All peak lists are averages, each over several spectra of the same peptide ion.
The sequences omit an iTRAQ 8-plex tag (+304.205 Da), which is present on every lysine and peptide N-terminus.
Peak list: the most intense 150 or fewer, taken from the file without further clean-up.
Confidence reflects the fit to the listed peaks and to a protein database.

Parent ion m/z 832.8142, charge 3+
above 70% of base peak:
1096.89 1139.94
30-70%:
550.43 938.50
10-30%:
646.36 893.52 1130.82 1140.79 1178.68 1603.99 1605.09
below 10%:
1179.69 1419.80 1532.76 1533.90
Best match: GGPISYADIIQLAGQSAVK
Est. probability: 90%
Other possibilities: none
Modifications: only the fixed ones
Elemental formula: C98[13C]14H186N28[15N]2O33
Monoisotopic mass: 2495.4209 Da
From protein: Thylakoid lumenal 29 kDa protein, chloroplastic (TL29, P82281)
Protein's organism: Arabidopsis thaliana
Fragment matches: 550.43 -> y2 | 893.52 -> y6 | 1178.68 -> b9 | 646.36 -> b10++ | 1419.80 -> b11 | 1532.76 -> b12 | 1603.99 -> b13 | 938.50 -> b16++ | 1179.69 -> b9 13C | 1533.90 -> b12 13C | 1605.09 -> b13 13C

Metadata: The sample is from Arabidopsis thaliana. Fragment ions were generated by CID. MS2 resolution: low (0.5 m/z tolerance).